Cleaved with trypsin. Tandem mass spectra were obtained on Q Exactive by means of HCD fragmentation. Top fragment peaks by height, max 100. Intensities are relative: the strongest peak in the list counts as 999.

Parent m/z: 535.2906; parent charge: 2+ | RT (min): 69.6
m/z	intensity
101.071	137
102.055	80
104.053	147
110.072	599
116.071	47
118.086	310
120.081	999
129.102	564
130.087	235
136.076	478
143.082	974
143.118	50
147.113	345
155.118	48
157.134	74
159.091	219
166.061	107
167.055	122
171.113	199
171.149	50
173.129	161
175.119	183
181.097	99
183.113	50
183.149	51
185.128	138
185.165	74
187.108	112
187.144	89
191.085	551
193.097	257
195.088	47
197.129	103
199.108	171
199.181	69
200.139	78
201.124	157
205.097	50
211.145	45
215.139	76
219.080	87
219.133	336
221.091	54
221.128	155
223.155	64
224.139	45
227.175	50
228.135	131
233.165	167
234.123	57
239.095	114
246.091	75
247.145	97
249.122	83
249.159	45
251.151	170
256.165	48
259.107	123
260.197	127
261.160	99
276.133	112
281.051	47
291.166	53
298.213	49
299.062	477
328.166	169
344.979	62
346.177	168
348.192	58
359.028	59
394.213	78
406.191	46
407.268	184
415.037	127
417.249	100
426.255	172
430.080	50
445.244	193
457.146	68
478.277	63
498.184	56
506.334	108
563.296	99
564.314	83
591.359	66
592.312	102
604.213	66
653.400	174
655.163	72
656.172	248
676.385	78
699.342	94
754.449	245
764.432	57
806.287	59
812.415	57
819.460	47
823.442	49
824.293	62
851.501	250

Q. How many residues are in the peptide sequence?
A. 9 amino acid residues.

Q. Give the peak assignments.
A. M immonium (104.053) | F immonium (120.081) | y1-H2O+ (129.102) | y1-NH3+ (130.087) | y1+ (147.113) | a2+ (191.085) | b2+ (219.080) | y2+ (260.197) | int. PTF-H2O (328.166) | int. PTF (346.177) | int. TFV (348.192) | int. FVF (394.213) | y3+ (407.268) | y7-H2O++ (417.249) | y7++ (426.255) | int. PTFV (445.244) | y4+ (506.334) | int. PTFVF (592.312) | y5+ (653.400) | y6+ (754.449) | y7+ (851.501)

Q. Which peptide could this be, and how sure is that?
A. SMPTFVFLK [95%]

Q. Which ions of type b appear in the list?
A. b2.